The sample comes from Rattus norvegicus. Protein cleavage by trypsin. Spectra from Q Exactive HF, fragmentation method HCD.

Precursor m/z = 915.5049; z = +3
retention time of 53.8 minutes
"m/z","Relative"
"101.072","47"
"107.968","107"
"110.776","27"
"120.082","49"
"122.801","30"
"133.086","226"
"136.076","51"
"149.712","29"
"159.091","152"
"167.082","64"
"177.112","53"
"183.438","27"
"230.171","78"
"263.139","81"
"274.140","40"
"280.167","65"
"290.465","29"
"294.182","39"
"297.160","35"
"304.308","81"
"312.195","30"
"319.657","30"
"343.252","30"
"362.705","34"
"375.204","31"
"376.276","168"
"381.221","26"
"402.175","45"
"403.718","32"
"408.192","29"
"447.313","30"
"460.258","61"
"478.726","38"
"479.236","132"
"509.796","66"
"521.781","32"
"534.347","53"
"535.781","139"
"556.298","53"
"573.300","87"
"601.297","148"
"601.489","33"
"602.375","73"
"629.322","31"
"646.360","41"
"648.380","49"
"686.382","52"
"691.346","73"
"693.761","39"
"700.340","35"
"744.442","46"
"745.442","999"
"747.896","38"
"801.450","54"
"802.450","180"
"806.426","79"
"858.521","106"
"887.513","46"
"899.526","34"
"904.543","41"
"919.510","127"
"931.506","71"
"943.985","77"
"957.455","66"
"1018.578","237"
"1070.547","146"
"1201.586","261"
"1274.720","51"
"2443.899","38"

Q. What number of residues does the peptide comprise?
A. 21 residues in total.

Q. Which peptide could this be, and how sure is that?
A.
  (tmt)-FDHGAEAIMPTIFNLIPNSAK(tmt) [99%]

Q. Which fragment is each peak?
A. 120.082 imm F, 230.171 cleaved tag, 375.204 internal IFN, 376.276 y1, 447.313 y2, 479.236 b7 2+, 534.347 y3, 535.781 b8 2+, 573.300 internal PTIFN, 601.297 b9 2+, 629.322 b3, 648.380 y4, 691.346 b11-H2O 2+, 700.340 b11 2+, 745.442 y5, 747.896 b12-H2O 2+, 858.521 y6, 943.985 b15 2+, 957.455 b7, 1070.547 b8, 1201.586 b9

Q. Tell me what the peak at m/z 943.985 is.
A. It is b15 2+ at m/z 943.985: the first 15 residues (FDHGAEAIMPTIFNL), charge 2+.